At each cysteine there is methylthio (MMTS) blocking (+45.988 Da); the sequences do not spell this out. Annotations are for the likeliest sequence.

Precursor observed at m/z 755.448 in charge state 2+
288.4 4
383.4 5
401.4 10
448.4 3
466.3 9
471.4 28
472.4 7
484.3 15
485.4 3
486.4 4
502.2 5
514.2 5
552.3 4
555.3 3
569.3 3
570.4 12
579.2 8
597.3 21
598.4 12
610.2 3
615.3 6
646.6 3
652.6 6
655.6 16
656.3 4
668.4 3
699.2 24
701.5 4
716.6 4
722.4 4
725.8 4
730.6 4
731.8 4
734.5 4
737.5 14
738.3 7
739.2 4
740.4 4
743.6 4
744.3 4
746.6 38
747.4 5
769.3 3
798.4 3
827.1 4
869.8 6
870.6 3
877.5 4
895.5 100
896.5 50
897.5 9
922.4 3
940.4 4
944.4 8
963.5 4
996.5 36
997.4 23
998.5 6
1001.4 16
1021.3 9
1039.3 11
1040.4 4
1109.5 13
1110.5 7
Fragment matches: 471.4: y4, 570.4: y5 +V, 798.4: y7 +VE, 895.5: y8 +P, 996.5: y9 +T, 1109.5: y10 +L, 655.6: y12++ +AE, 401.4: b4, 514.2: b5 +L, 615.3: b6 +T, 940.4: b9 +PVE, 1039.3: b10 +V, 552.3: y5-H2O, 877.5: y8-H2O, 597.3: b6-H2O, 922.4: b9-H2O, 1021.3: b10-H2O, 699.2: y6 or y13++, 746.6: precursor-H2O++, 472.4: y4 isotope, 896.5: y8 isotope, 997.4: y9 isotope, 1040.4: b10 isotope, 1110.5: y10 isotope
Candidates, best first: {"ISAELTPVEVPVKK": "99%"}
Elemental formula: C69H120N16O21 | Cleavages seen: 7 of 13 | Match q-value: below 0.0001 | Species: Bemisia tabaci | Measured neutral mass: 1508.881 Da

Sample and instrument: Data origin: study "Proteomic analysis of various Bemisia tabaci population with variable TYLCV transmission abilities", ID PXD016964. This one is from Bemisia tabaci. Recorded for this sample: material: whole adult insects; medium: cotton seedlings. Peptides were generated by digestion with trypsin. Acquisition instrument: LTQ Orbitrap Velos. Fragment m/z values are accurate only to about 0.5.